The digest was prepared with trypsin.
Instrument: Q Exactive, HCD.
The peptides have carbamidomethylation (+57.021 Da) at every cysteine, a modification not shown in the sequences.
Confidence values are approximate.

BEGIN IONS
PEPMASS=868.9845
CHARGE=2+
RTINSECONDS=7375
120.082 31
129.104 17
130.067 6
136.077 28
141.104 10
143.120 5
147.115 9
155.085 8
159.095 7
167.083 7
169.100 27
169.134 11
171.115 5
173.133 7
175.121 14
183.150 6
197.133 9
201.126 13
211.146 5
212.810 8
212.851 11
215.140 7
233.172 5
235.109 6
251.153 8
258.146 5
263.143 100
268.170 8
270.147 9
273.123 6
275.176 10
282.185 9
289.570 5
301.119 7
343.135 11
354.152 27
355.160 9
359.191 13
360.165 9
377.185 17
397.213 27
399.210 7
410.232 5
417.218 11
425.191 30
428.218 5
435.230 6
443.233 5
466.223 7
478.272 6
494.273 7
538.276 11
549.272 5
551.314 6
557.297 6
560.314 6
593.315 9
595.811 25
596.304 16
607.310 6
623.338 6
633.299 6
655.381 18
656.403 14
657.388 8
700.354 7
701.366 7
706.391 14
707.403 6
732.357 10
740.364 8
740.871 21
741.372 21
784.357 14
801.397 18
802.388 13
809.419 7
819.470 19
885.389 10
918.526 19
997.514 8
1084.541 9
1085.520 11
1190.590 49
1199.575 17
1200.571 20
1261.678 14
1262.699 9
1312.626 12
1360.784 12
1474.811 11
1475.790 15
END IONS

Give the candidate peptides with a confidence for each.
LHGGIDILVSNAAVNPF (confidence 99%)

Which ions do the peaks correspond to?
120.082 imm. F, 251.153 b2, 263.143 y2, 377.185 y3, 410.232 b8^2, 478.272 b5, 551.314 b11-H2O^2, 560.314 b11^2, 593.315 b6, 706.391 b7, 732.357 y7, 801.397 y8-H2O, 802.388 y8-NH3, 819.470 b8, 918.526 b9, 1261.678 b13, 1360.784 b14, 1474.811 b15

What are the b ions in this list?
b2, b5, b6, b7, b8, b9, b11, b13, b14 and b15.